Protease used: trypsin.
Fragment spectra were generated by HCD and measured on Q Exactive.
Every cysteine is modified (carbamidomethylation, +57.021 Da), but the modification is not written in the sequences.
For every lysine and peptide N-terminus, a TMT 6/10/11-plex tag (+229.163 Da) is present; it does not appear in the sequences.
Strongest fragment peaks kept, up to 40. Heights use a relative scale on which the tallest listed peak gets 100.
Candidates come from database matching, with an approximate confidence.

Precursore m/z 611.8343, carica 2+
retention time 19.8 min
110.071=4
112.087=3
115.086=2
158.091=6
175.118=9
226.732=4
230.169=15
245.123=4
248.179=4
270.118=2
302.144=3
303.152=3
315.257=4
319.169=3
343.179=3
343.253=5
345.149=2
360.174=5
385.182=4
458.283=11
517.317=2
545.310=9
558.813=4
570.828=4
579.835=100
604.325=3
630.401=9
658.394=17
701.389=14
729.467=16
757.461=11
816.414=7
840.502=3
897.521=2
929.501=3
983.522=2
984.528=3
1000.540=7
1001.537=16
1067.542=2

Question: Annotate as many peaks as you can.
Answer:
* 175.118 = y1 +R
* 319.169 = y3 +GS
* 343.253 = b1 +L
* 458.283 = b2 +D
* 545.310 = b3 +S
* 658.394 = b4 +I
* 757.461 = b5 +V
* 158.091 = y1-NH3
* 245.123 = y2-NH3
* 302.144 = y3-NH3
* 701.389 = y7-CH4SO
* 816.414 = y8-CH4SO
* 840.502 = b6-CH4SO
* 897.521 = b7-CH4SO
* 315.257 = a1
* 517.317 = a3
* 630.401 = a4
* 729.467 = a5
* 579.835 = parent-CH4SO²⁺
* 112.087 = R-NH3 immonium
* 230.169 = intact tag

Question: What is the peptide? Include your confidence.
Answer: LDSIVM(ox)GSR [confident]

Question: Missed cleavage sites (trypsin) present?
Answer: Missed sites: 0.